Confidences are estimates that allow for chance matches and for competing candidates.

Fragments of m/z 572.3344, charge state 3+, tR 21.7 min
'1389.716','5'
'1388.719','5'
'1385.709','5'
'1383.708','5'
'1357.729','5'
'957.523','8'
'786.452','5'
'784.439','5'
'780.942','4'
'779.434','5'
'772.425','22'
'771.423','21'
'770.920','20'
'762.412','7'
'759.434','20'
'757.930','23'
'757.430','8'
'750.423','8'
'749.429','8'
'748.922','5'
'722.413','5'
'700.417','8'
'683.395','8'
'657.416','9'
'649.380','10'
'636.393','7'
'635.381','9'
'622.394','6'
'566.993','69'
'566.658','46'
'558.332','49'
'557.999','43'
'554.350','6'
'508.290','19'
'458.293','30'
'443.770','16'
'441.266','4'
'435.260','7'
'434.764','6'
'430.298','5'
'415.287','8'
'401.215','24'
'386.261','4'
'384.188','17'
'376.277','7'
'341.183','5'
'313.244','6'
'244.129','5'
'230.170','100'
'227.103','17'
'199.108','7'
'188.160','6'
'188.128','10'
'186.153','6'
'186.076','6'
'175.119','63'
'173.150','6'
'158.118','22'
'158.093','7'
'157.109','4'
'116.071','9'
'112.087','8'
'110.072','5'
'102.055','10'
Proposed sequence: [+229.1629]-K[+100.0160]LEEQK[+229.1629]PER [0.90]
Modifications: a TMT 6/10/11-plex tag on the N-terminus, succinylation on K1 and a TMT 6/10/11-plex tag on K6
Chemical formula: C69[13C]8H129N17[15N]2O24
Calculated monoisotopic mass: 1713.9667 Da
Mass error: +8.5 ppm
Explained intensity: 44%
Protein: Translationally-controlled tumor protein (Tpt1, P63028)
Location: 102-110
Protein's organism: Mus musculus
Observed mass: 1713.981 Da
Cleavage: one end was not made by the enzyme
Order not fixed by the main ion series: K1-E3, Q5-K6, P7-E8
Explained peaks:
'1389.716','5' <?>
'1388.719','5' <?>
'1385.709','5' <?>
'1383.708','5' <?>
'1357.729','5' <?>
'957.523','8' <?>
'786.452','5' <?>
'784.439','5' <?>
'780.942','4' <?>
'779.434','5' <?>
'772.425','22' <?>
'771.423','21' <?>
'770.920','20' <?>
'762.412','7' <?>
'759.434','20' <?>
'757.930','23' <?>
'757.430','8' <?>
'750.423','8' <?>
'749.429','8' <?>
'748.922','5' <?>
'722.413','5' <?>
'700.417','8' <?>
'683.395','8' <?>
'657.416','9' <?>
'649.380','10' <b6-NH3++>
'636.393','7' <?>
'635.381','9' <?>
'622.394','6' <?>
'566.993','69' <precursor-NH3+++ isotope>
'566.658','46' <precursor-NH3+++>
'558.332','49' <?>
'557.999','43' <?>
'554.350','6' <?>
'508.290','19' <y6++>
'458.293','30' <?>
'443.770','16' <y5++>
'441.266','4' <?>
'435.260','7' <y5-NH3++>
'434.764','6' <y5-H2O++>
'430.298','5' <?>
'415.287','8' <?>
'401.215','24' <y3>
'386.261','4' <?>
'384.188','17' <y3-NH3>
'376.277','7' <?>
'341.183','5' <?>
'313.244','6' <?>
'244.129','5' <?>
'230.170','100' <intact tag>
'227.103','17' <?>
'199.108','7' <?>
'188.160','6' <?>
'188.128','10' <?>
'186.153','6' <?>
'186.076','6' <?>
'175.119','63' <y1>
'173.150','6' <?>
'158.118','22' <?>
'158.093','7' <y1-NH3>
'157.109','4' <y1-H2O>
'116.071','9' <?>
'112.087','8' <imm. R-NH3>
'110.072','5' <?>
'102.055','10' <imm. E>

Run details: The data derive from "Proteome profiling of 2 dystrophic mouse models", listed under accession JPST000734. The sample originates from Mus musculus. Recorded for this sample: strain: C57BL/6 background; material: tibialis anterior muscle; health: mixed: healthy and Duchenne muscular dystrophy models; time: 16 weeks of age; multiplexed genotypes: wild type, mdx, mdx52 (3 mice each); fraction: IEF fraction 71. The protease used was trypsin. Instrument: Q Exactive, HCD.